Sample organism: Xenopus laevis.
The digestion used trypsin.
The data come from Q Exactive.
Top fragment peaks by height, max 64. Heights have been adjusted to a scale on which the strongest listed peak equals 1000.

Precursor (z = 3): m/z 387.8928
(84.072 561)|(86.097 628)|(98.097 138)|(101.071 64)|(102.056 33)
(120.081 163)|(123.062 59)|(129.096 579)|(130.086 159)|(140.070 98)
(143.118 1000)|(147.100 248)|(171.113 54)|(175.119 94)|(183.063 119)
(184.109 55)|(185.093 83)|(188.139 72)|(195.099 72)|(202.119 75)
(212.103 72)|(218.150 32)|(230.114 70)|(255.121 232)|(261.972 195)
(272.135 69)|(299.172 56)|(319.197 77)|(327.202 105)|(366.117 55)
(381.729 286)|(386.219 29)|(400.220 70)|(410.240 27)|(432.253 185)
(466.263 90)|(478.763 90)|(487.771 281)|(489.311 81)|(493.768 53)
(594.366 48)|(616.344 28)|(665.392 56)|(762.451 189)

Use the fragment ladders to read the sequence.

Converting the precursor at m/z 387.8928 (3+) to neutral mass gives 1160.657 Da.

y ladder (C-terminus first), start = water + proton (19.018):
y2 218.150: +199.132 = a gap, perhaps A + K
y3 319.197: +101.047 = T
y4 466.263: +147.066 = F
y5 594.366: +128.103 = K
y6 665.392: +71.026 = A
y7 762.451: +97.059 = P
The last y ion falls 399.21 short of MH+, which corresponds to an unassigned stretch

For the b series, read from the N-terminus and start from a proton (1.007):
b1 171.113: +170.106 = L/I with the terminal +57.02
b2 299.172: +128.059 = Q
b3 400.220: +101.048 = T

Partial sequence: [Carbamidomethyl]-LQTPAKFT[199.132]. L stands for leucine or isoleucine, which have the same mass.

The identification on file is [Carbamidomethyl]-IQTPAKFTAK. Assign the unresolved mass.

199.132: AK, 199.132 by calculation
Total: 1160.655 Da calculated, 1160.657 Da from the precursor.

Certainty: fairly high
What each peak is:
- imm(L/I), 86.097
- imm(Q), 101.071
- imm(F), 120.081
- y1-NH3, 130.086
- a1, 143.118
- b1, 171.113
- internal QT-CO, 202.119
- internal QT-H2O, 212.103
- y2, 218.150
- internal QT, 230.114
- b2, 299.172
- y3, 319.197
- y7 2+, 381.729
- b3, 400.220
- y8 2+, 432.253
- y4, 466.263
- y9-NH3 2+, 487.771
- y5, 594.366
- internal PAKFTA, 616.344
- y6, 665.392
- y7, 762.451